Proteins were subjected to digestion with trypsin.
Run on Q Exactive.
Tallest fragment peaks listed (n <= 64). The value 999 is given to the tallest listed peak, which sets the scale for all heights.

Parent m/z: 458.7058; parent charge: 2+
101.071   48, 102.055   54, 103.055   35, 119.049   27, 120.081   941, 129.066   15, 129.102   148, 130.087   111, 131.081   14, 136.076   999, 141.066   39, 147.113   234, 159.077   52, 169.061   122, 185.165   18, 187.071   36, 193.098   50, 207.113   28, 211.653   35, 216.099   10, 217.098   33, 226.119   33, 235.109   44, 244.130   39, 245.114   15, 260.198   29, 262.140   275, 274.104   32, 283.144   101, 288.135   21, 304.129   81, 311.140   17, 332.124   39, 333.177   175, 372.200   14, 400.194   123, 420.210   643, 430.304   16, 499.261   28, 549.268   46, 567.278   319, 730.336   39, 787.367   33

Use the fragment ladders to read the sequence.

The precursor, m/z 458.7058 with charge state 2+, has neutral mass 915.397 Da.

y-ion ladder, read starting at the C-terminus, from H2O plus a proton (19.018):
y1 147.113: +128.095 = K
y2 262.140: +115.027 = D
y3 333.177: +71.037 = A
y4 420.210: +87.033 = S
y5 567.278: +147.068 = F
y6 730.336: +163.058 = Y
y7 787.367: +57.031 = G
Remaining mass between the last y ion and MH+: 129.04 = E

The matched sequence, EGYFSADK, has a theoretical mass of 915.397 Da.

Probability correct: 99%
Peak annotations:
Y immonium: 136.076
F immonium: 120.081
y(4): 420.210
y(5): 567.278
y(2): 262.140
y(1): 147.113
y(3): 333.177
y(1)-18: 129.102
b(2)-18: 169.061
y(1)-17: 130.087
int. YF-28: 283.144
a(1): 102.055
a(2): 159.077
y(5)-18: 549.268
int. FS: 235.109
y(2)-18: 244.130
b(3)-18: 332.124
y(6): 730.336
b(2): 187.071
y(7): 787.367
int. FS-18: 217.098
int. SAD: 274.104
int. FS-28: 207.113
int. YF: 311.140
y(2)-17: 245.114